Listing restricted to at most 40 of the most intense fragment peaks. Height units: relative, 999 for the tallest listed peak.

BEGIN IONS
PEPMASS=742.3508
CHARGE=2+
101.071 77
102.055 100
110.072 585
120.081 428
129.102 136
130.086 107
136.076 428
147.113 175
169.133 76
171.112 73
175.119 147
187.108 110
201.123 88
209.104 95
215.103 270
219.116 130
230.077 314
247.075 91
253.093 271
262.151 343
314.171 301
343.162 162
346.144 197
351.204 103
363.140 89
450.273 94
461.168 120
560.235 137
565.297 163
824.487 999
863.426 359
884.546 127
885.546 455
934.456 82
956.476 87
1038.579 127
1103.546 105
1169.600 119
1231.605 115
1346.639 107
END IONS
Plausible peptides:
1. HDQFTFLAFDSR [confident, 99%]
Theoretical neutral mass: 1482.6892 Da | Mass error: -1.4 ppm | Matched intensity: 29% | Bonds covered: 6 of 11 | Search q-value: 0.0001 | Protein: Chondroitin sulfate proteoglycan 4 isoform X1 (cspg4, A0AC58IX25) | Protein's organism: Danio rerio | Order not fixed by the main ion series: T5-D10
Interpreted peaks: {"imm H": 110.072, "imm F": 120.081, "y2": 262.151, "b2": 253.093, "y1": 175.119, "y10": 1231.605, "y11": 1346.639, "y9": 1103.546, "b3-H2O": 363.140, "y8": 956.476, "imm Q": 101.071}

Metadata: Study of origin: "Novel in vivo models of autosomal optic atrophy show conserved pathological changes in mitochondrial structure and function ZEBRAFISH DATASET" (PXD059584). This sample is of Danio rerio origin. Sample conditions: material: larval heads. Digestion protease: trypsin. Acquisition was done on Q Exactive. These are deconvoluted peaks, so an ion of higher charge, the precursor included, can appear at its 1+ m/z.